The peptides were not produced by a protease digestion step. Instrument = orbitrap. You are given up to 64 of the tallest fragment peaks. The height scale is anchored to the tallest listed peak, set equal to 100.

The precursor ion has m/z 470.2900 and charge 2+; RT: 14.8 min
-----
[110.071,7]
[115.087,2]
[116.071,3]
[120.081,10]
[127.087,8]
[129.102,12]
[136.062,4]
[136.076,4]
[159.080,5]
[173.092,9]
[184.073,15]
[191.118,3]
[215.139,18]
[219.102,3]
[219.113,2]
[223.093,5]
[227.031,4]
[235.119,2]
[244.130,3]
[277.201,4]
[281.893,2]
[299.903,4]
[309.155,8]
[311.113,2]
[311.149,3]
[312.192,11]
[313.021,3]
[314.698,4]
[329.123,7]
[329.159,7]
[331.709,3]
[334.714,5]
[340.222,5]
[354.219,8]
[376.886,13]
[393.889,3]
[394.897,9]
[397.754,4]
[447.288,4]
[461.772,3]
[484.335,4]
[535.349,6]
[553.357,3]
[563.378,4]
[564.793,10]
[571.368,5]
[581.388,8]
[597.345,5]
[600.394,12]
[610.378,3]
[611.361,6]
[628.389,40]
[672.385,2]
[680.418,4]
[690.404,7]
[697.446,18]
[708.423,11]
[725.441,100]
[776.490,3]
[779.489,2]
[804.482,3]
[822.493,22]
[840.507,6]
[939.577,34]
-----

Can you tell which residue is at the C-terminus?
Valine, symbol V.

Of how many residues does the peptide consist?
Peptide length = 9 residues.

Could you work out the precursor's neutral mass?
Neutral mass = 2 × (m/z − 1.00728) = 938.565 Da.

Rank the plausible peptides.
KRKASGPPV
Conf.: confident, 99%

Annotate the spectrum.
725.441: b7, 628.389: b6, 939.577: p, 822.493: b8, 215.139: y2, 697.446: a7, 600.394: a6, 312.192: y3, 354.219: b7-H2O++, 611.361: b6-NH3, 571.368: b5, 314.698: b6++, 484.335: b4, 804.482: b8-H2O, 610.378: b6-H2O, 553.357: b5-H2O, 461.772: p-NH3++

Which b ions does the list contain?
b4, b5, b6, b7 and b8.

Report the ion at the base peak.
The m/z 725.441 peak is b7, meaning the first 7 residues (KRKASGP), charge 1+.

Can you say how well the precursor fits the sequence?
Using the theoretical m/z of 470.2904, one obtains an error of -0.7 ppm.

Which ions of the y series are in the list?
y2 and y3.